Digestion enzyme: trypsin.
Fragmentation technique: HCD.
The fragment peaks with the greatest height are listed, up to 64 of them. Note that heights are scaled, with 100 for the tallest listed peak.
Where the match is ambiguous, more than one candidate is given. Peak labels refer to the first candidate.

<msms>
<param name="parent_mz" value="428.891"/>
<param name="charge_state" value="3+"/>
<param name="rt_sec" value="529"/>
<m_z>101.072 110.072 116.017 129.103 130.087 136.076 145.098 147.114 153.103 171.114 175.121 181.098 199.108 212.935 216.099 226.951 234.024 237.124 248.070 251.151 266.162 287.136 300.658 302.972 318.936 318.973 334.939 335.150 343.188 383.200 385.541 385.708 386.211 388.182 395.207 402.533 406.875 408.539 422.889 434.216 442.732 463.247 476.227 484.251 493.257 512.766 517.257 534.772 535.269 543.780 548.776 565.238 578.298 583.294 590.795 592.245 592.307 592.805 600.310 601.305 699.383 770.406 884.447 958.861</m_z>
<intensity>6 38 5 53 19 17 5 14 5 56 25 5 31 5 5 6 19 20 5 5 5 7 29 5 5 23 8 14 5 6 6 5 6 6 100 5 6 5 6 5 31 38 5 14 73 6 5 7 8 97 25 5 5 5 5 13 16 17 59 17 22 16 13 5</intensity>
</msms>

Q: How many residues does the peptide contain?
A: 11 residues in total.

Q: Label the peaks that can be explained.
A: 175.121: y1 +R; 335.150: y2 +C(cam); 463.247: y3 +K; 600.310: y4 +H; 300.658: y4^2; 699.383: y5 +V; 770.406: y6 +A; 385.708: y6^2; 884.447: y7 +N; 442.732: y7^2; 493.257: y8^2 +T; 543.780: y9^2 +T; 592.307: y10^2 +P; 395.207: y10^3; 199.108: b2 +TP; 434.216: y7-17^2; 484.251: y8-18^2; 534.772: y9-18^2; 535.269: y9-17^2; 583.294: y10-18^2; 181.098: b2-18; 383.200: b4-18; 171.114: a2; 422.889: p-18^3; 216.099: internal TN; 266.162: internal HK; 287.136: internal TNA; 110.072: imm(H); 592.805: y10^2 M+1

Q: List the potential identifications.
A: TPTTNAVHKC(cam)R, probability 99%